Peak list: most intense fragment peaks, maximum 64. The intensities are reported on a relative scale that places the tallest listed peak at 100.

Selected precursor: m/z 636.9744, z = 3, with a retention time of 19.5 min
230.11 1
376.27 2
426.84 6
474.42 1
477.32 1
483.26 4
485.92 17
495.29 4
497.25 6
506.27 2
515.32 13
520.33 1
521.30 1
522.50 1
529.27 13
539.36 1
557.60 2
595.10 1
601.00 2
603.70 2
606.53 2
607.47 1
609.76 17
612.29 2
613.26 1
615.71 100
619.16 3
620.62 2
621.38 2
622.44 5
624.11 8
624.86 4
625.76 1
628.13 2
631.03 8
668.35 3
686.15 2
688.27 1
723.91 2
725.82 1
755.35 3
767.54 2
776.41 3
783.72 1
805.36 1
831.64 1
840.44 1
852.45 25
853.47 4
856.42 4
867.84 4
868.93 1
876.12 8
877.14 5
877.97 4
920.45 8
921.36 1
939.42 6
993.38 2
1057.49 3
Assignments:
y8++ 426.84
y9++ 495.29
b8++ 529.27
y12++ 609.76
b10++ 621.38
y6 668.35
y7 755.35
y8 852.45
y8 M+1 853.47
b15++ 867.84
b7 920.45
b7 M+1 921.36
b8 1057.49
Peptide matches:
  (tmt)-INSM(ox)GGDHPSFTSGTR, 0.99
Modified residues: a TMT 6/10/11-plex tag on the N-terminus and oxidation on M4 | Molecular formula: C76[13C]4H126N23[15N]O28S | Bonds covered: 6 of 15 | Species: Homo sapiens | Order not shown by the fragments: I1-M4, G5-D7, F11-T15

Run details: The sample analysed here came from Homo sapiens. Conditions of this sample: run type: fraction series; strain: Jurkat; material: cells; health: T-cell acute lymphoblastic leukemia cell line; time: 4 hours; tmt channels: vehicle (DMSO) x3, ALV1 1 µM, ALV2 1 µM; fraction: 1. The digestion used trypsin. Peptides were fragmented with CID and the spectra were recorded on Orbitrap Fusion Lumos. Fragment m/z values are accurate only to about 0.5.